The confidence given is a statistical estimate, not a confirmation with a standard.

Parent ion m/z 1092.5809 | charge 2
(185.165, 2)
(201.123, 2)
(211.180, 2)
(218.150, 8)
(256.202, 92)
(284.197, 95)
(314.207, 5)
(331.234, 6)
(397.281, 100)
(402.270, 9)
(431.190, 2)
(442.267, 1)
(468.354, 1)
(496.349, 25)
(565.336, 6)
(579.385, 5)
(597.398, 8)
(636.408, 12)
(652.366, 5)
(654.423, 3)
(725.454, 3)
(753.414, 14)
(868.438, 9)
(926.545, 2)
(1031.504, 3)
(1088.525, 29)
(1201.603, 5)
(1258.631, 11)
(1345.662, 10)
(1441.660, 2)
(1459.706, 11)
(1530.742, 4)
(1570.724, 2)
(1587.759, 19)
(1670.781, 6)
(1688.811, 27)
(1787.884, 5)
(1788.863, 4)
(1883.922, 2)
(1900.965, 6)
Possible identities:
1. [+57.0215]-IILVTGANSGIGYDTSYALAK (confidence 0.70)
Measured neutral mass: 2183.147 Da
Identified fragments: y2 +AK at 218.150 | y3 +L at 331.234 | y4 +A at 402.270 | y5 +Y at 565.336 | y6 +S at 652.366 | y7 +T at 753.414 | y8 +D at 868.438 | y9 +Y at 1031.504 | y10 +G at 1088.525 | y11 +I at 1201.603 | y12 +G at 1258.631 | y13 +S at 1345.662 | y14 +N at 1459.706 | y15 +A at 1530.742 | y16 +G at 1587.759 | y17 +T at 1688.811 | y18 +V at 1787.884 | y19 +L at 1900.965 | b2 +[+57.0215]-II at 284.197 | b3 +L at 397.281 | b4 +V at 496.349 | b5 +T at 597.398 | b6 +G at 654.423 | b7 +A at 725.454 | y2-NH3 at 201.123 | y3-NH3 at 314.207 | y16-NH3 at 1570.724 | y19-NH3 at 1883.922 | b5-H2O at 579.385 | b6-H2O at 636.408 | a2 at 256.202 | a4 at 468.354

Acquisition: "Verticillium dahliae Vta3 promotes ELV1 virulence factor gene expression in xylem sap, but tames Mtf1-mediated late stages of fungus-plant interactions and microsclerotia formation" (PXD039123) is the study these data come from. Taxonomy: Verticillium dahliae JR2. Conditions of this sample: strain: JR2; material: mycelium; medium: potato dextrose medium; time: 5 days growth; extract: GFP-Trap pull-down eluate. The digestion used trypsin. MS/MS acquired on Q Exactive HF. Fragment m/z values are singly charged equivalents where a charge could be assigned, and as recorded otherwise.